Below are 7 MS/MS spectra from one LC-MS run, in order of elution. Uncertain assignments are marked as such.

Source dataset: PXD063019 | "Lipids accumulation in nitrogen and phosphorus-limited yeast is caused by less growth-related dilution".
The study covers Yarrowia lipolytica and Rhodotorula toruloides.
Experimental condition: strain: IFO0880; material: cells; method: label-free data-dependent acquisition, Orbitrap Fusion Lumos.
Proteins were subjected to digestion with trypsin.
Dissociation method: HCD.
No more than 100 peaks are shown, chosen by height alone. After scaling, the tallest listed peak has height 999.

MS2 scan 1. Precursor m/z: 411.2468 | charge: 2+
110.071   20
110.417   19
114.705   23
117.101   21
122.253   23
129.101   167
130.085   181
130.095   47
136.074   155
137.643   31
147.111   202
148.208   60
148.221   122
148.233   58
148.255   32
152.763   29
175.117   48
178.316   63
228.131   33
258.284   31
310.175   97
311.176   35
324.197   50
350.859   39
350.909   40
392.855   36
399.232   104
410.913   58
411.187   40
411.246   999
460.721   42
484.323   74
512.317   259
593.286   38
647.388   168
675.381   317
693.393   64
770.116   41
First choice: KVNGLYK (tentative)
What each peak is: 147.111 = y1 +K | 310.175 = y2 +Y | 693.393 = y6 | 399.232 = b4 | 512.317 = b5 +L | 675.381 = b6 +Y | 129.101 = y1-H2O | 130.085 = y1-NH3 | 324.197 = b3-H2O | 484.323 = a5 | 647.388 = a6 | 411.246 = prec++ | 136.074 = immonium Y | 311.176 = y2 isotope

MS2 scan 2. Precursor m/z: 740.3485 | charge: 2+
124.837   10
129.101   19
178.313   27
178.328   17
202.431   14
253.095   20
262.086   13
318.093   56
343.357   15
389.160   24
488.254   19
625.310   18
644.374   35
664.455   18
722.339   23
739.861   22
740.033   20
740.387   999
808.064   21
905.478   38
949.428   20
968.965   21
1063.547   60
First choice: SDDVGTSSSPATSLR (fairly confident)
What each peak is: 644.374 = y6 | 905.478 = y9 +SSS | 1063.547 = y11 +GT | 318.093 = b3 +SDD

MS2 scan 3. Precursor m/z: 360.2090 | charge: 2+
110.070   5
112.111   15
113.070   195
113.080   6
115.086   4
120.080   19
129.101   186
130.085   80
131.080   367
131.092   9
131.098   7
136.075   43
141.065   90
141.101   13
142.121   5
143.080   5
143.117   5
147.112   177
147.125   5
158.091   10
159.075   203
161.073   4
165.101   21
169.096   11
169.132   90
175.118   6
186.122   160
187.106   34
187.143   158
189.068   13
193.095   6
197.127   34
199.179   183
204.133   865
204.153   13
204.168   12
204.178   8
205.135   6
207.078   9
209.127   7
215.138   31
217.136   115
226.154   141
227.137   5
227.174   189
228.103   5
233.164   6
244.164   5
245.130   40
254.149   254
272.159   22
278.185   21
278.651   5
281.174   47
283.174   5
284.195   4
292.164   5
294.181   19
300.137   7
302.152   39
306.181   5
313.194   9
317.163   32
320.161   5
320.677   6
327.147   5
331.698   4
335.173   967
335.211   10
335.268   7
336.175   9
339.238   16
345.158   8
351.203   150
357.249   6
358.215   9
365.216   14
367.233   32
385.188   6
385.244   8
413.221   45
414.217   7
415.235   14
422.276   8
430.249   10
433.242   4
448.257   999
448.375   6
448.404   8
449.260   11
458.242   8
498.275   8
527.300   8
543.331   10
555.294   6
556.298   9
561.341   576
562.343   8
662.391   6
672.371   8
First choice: GTILMGK (leaning)
What each peak is: 147.112 = y1 +K | 204.133 = y2 +G | 335.173 = y3 +M | 448.257 = y4 +L | 561.341 = y5 +I | 281.174 = y5++ | 662.391 = y6 +T | 331.698 = y6++ | 159.075 = b2 +GT | 272.159 = b3 +I | 385.244 = b4 +L | 129.101 = y1-H2O | 130.085 = y1-NH3 | 186.122 = y2-H2O | 187.106 = y2-NH3 | 317.163 = y3-H2O | 430.249 = y4-H2O | 141.065 = b2-H2O | 254.149 = b3-H2O | 367.233 = b4-H2O | 498.275 = b5-H2O | 555.294 = b6-H2O | 131.080 = a2 | 244.164 = a3 | 357.249 = a4 | 351.203 = prec-H2O++ | 161.073 = internal MG-CO | 187.143 = internal TI-CO | 189.068 = internal MG | 197.127 = internal TI-H2O | 199.179 = internal IL-CO | 215.138 = internal TI | 217.136 = internal LM-CO | 227.174 = internal IL | 245.130 = internal LM | 302.152 = internal LMG | 358.215 = internal ILM | 415.235 = internal ILMG | 336.175 = y3 isotope | 449.260 = y4 isotope | 562.343 = y5 isotope

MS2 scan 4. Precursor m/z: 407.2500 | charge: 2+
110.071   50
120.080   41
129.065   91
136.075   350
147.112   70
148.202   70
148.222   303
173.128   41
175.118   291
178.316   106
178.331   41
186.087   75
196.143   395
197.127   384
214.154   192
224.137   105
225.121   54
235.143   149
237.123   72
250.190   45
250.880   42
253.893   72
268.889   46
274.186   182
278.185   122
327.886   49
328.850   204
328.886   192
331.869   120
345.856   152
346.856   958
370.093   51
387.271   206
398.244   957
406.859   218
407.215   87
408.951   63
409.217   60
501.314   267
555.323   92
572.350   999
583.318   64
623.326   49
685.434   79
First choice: QIANIVR (confident)
What each peak is: 175.118 = y1 +R | 274.186 = y2 +V | 387.271 = y3 +I | 501.314 = y4 +N | 572.350 = y5 +A | 685.434 = y6 +I | 555.323 = y5-NH3 | 224.137 = b2-H2O | 225.121 = b2-NH3 | 409.217 = b4-H2O | 214.154 = a2 | 398.244 = prec-H2O++ | 186.087 = internal AN

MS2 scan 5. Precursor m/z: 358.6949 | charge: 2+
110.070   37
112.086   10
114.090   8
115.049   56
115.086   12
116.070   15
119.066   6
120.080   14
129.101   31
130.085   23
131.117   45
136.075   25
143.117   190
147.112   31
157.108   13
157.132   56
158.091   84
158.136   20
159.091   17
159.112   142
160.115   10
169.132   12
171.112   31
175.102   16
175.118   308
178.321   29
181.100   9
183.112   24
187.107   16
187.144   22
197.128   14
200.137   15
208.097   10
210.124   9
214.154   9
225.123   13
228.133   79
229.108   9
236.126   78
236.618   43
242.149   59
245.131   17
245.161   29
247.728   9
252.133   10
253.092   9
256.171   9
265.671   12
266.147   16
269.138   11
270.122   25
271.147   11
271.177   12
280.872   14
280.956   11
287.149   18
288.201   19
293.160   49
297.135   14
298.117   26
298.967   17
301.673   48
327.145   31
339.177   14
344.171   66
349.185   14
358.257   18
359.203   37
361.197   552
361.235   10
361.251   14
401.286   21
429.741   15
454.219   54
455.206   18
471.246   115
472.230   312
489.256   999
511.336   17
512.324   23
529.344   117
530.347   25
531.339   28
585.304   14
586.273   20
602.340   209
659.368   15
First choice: GGLAGWR (tentative)
What each peak is: 175.118 = y1 +R | 361.197 = y2 +W | 489.256 = y4 +AG | 245.131 = y4++ | 602.340 = y5 +L | 301.673 = y5++ | 659.368 = y6 +G | 115.049 = b2 +GG | 228.133 = b3 +L | 157.108 = y1-H2O | 158.091 = y1-NH3 | 344.171 = y2-NH3 | 471.246 = y4-H2O | 472.230 = y4-NH3 | 236.618 = y4-NH3++ | 293.160 = y5-NH3++ | 210.124 = b3-H2O | 200.137 = a3 | 143.117 = internal GL-CO | 171.112 = internal GL | 242.149 = internal GLA | 112.086 = immonium R-NH3 | 159.091 = immonium W

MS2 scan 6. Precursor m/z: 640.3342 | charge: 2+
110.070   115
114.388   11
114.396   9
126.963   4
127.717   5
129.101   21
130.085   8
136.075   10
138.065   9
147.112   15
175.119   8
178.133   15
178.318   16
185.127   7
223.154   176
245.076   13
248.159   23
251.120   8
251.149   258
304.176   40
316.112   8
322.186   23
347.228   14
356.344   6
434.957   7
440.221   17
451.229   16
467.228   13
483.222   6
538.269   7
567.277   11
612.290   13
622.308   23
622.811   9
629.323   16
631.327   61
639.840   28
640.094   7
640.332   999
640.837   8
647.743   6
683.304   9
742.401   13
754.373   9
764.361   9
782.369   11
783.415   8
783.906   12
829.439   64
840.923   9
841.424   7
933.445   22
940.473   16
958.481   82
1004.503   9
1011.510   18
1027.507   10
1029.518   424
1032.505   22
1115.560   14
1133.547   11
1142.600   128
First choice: LHAELPAADGSAK (leaning)
What each peak is: 147.112 = y1 +K | 829.439 = y9 | 958.481 = y10 +E | 1029.518 = y11 +A | 251.149 = b2 +LH | 322.186 = b3 +A | 451.229 = b4 +E | 1133.547 = b12 | 567.277 = b12++ | 129.101 = y1-H2O | 130.085 = y1-NH3 | 940.473 = y10-H2O | 1011.510 = y11-H2O | 304.176 = b3-H2O | 223.154 = a2 | 631.327 = prec-H2O++ | 640.332 = prec++ | 110.070 = immonium H | 640.837 = prec++ isotope

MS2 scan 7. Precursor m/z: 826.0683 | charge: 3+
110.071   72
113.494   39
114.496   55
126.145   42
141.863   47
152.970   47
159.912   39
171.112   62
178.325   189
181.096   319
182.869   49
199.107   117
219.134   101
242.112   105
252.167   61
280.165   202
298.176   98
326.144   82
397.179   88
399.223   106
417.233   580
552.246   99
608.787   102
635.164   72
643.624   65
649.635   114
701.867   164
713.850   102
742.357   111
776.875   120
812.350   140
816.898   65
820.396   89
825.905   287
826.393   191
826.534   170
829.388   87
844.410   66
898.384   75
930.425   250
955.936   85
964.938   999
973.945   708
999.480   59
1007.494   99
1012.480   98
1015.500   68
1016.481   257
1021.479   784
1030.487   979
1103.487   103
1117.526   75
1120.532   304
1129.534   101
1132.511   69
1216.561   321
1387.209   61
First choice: unknown